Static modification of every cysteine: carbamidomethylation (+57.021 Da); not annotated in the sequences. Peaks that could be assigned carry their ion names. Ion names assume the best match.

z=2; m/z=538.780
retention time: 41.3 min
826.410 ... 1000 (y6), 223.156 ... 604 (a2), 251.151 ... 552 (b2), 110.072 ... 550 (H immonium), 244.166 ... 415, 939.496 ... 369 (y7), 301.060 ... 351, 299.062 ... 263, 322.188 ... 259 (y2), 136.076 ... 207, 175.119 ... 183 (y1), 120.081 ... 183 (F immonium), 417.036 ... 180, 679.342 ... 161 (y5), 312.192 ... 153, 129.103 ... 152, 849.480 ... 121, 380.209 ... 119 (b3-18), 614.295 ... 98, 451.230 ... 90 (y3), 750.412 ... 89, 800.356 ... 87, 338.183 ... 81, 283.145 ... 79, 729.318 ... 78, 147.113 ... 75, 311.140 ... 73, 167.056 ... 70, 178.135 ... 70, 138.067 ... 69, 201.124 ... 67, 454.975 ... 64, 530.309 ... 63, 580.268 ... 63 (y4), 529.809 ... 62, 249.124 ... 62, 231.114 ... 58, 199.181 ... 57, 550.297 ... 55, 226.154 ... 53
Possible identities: {"HLFVEEFR": "secure"}
Chemical formula: C51H73N13O13 | Intensity explained: 56% | Protein: Probable tubulin polyglutamylase TTLL9 (TTLL9, Q3SXZ7) | Neutral mass: 1075.545 Da | Order not shown by the fragments: none

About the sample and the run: Biological source: Homo sapiens. Fragmented using HCD.